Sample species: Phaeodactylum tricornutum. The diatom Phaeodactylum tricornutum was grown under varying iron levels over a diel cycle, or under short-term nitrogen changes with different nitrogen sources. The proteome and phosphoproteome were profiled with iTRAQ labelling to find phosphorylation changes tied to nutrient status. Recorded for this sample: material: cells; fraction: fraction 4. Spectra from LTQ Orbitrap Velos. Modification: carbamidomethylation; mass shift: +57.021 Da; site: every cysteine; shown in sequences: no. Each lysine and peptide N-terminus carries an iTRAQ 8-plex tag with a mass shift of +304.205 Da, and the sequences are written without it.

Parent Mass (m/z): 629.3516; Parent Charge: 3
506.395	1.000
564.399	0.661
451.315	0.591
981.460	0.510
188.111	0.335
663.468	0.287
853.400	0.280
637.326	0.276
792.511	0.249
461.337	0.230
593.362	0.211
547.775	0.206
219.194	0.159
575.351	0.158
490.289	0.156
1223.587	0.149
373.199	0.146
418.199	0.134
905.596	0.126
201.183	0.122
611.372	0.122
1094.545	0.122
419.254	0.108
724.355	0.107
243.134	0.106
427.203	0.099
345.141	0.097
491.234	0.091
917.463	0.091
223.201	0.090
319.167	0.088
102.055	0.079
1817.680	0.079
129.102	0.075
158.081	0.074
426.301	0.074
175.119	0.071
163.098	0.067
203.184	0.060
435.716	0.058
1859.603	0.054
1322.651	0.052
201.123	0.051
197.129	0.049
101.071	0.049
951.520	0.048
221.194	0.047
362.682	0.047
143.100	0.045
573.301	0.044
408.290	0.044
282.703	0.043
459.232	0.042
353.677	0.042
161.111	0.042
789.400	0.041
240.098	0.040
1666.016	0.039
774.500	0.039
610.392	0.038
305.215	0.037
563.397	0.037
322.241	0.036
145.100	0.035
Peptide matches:
1. NAM[+15.9949]SEQLEVIK (99%)
Modified residues: oxidation on M3
Molecular formula: C67[13C]14H140N20[15N]2O26S
Cleavages seen: 10 of 10
Assigned peaks:
506.395	1.000 n/a
564.399	0.661 y2+
451.315	0.591 y1+
981.460	0.510 b6+
188.111	0.335 n/a
663.468	0.287 y3+
853.400	0.280 b5+
637.326	0.276 b3+
792.511	0.249 y4+
461.337	0.230 n/a
593.362	0.211 n/a
547.775	0.206 n/a
219.194	0.159 n/a
575.351	0.158 n/a
490.289	0.156 b2+
1223.587	0.149 b8+
373.199	0.146 n/a
418.199	0.134 n/a
905.596	0.126 y5+
201.183	0.122 n/a
611.372	0.122 n/a
1094.545	0.122 b7+
419.254	0.108 b1+
724.355	0.107 b4+
243.134	0.106 int LE
427.203	0.099 n/a
345.141	0.097 int SEQ
491.234	0.091 n/a
917.463	0.091 b6-CH4SO+
223.201	0.090 n/a
319.167	0.088 n/a
102.055	0.079 Imm-E
1817.680	0.079 n/a
129.102	0.075 n/a
158.081	0.074 n/a
426.301	0.074 n/a
175.119	0.071 n/a
163.098	0.067 n/a
203.184	0.060 n/a
435.716	0.058 n/a
1859.603	0.054 n/a
1322.651	0.052 b9+
201.123	0.051 n/a
197.129	0.049 n/a
101.071	0.049 Imm-Q
951.520	0.048 n/a
221.194	0.047 n/a
362.682	0.047 n/a
143.100	0.045 n/a
573.301	0.044 n/a
408.290	0.044 n/a
282.703	0.043 y2++
459.232	0.042 n/a
353.677	0.042 n/a
161.111	0.042 n/a
789.400	0.041 b5-CH4SO+
240.098	0.040 n/a
1666.016	0.039 n/a
774.500	0.039 y4-H2O+
610.392	0.038 n/a
305.215	0.037 cleaved tag
563.397	0.037 n/a
322.241	0.036 n/a
145.100	0.035 n/a